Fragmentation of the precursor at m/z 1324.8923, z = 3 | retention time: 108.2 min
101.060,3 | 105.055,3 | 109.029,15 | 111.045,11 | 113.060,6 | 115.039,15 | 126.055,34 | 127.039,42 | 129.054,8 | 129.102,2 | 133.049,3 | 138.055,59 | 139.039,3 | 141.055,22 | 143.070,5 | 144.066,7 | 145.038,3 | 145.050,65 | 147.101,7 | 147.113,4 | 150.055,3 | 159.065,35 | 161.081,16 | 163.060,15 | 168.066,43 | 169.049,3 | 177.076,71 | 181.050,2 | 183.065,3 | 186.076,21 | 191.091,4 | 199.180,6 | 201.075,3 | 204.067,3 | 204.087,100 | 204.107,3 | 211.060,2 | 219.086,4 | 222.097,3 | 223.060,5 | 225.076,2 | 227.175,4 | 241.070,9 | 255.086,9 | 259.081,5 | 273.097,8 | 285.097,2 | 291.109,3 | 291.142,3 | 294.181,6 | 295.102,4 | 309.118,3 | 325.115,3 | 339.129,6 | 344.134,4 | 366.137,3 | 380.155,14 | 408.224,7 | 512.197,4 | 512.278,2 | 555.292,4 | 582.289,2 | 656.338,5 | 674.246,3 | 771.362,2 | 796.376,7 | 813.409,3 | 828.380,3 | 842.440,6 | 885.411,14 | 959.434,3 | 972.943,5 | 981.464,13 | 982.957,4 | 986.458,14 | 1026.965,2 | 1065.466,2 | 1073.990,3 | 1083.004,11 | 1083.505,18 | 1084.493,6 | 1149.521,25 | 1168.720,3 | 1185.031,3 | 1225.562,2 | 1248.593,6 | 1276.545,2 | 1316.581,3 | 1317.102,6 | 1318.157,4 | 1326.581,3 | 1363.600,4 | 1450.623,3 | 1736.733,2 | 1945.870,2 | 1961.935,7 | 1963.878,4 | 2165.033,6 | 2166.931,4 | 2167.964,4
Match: LLGNNSDVYTGGDTFNFK plus an N-glycan near 2011 Da; its composition is open (confidence 0.90)
Matched peaks: y1 147.113 | y2 294.181 | y3 408.224 | y4 555.292 | y5 656.338 | y6 771.362 | y7 828.380 | y8 885.411 | y9 986.458 | y10 1149.521 | y11 1248.593 | y12 1363.600 | b2 227.175 | b5 512.278 | b8 813.409 | y1-18 129.102 | b6-17 582.289 | b8-17 796.376 | b9-17 959.434 | a2 199.180 | ox HexNAc fragment 138.055 | ox HexNAc fragment 144.066 | ox HexNAc-2H2O 168.066 | ox HexNAc-H2O 186.076 | ox HexNAc 204.087 | ox HexHexNAc 366.137 | ox HexHexNAcFuc 512.197 | Y0(2+) 981.464 | Y1(2+) 1083.004 | Y0 1961.935 | Y1(2+) isotope 1083.505

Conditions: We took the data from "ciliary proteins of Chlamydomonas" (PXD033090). The sample was prepared from Chlamydomonas reinhardtii. Proteins were digested with trypsin. The peptide ions were fragmented by HCD; the mass spectrometer was Q Exactive HF.